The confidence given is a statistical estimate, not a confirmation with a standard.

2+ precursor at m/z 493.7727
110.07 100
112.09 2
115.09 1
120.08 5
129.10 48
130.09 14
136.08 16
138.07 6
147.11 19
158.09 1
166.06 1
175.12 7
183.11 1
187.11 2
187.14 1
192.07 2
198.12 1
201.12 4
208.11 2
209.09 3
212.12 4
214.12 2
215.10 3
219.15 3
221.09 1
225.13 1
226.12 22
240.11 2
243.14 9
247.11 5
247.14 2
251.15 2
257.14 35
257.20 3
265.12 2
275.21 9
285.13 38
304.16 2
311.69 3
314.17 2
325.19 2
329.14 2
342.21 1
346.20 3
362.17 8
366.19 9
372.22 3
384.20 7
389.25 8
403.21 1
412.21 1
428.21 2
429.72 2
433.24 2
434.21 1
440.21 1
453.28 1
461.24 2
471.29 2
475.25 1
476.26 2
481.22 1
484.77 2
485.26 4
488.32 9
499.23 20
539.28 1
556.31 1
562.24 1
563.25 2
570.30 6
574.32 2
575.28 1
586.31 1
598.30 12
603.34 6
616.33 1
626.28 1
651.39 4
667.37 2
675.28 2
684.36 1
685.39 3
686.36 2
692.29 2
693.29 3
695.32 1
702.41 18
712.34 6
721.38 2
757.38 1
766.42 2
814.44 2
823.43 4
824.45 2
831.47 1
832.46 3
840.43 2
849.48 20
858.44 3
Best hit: HFVDVNKK (0.99)
Modifications: none; Monoisotopic mass: 985.5345 Da; Mass error: -3.7 ppm; Intensity explained: 74%; Bonds covered: 7 of 7; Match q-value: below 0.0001; Order not shown by the fragments: none
Matched peaks: Imm-H 110.07 | y1-H2O 129.10 | b2 285.13 | a2 257.14 | y7 849.48 | b4 499.23 | y1 147.11 | y6 702.41 | y1-NH3 130.09 | b5 598.30 | b3-H2O 366.19 | y2 275.21 | y4 488.32 | internal-NK 243.14 | internal-FVD 362.17 | y3 389.25 | b3 384.20 | b6 712.34 | y5 603.34 | a5 570.30 | Imm-F 120.08 | prec-NH3++ 485.26 | y6-NH3 685.39 | y7-NH3 832.46 | y3-NH3 372.22 | internal-VD 215.10 | y2-H2O 257.20 | internal-FV-CO 219.15 | prec-H2O++ 484.77 | internal-FV 247.14 | b7 840.43 | internal-VN 214.12 | y4-NH3 471.29 | internal-VDV 314.17 | internal-DVN 329.14 | internal-VD-CO 187.11 | y5-NH3 586.31 | b4-H2O 481.22 | b7-NH3++ 412.21 | internal-VNK 342.21 | y7-H2O 831.47

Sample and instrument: The proteins were cleaved with trypsin. Note that the data were acquired on Orbitrap Exploris 480 with HCD fragmentation.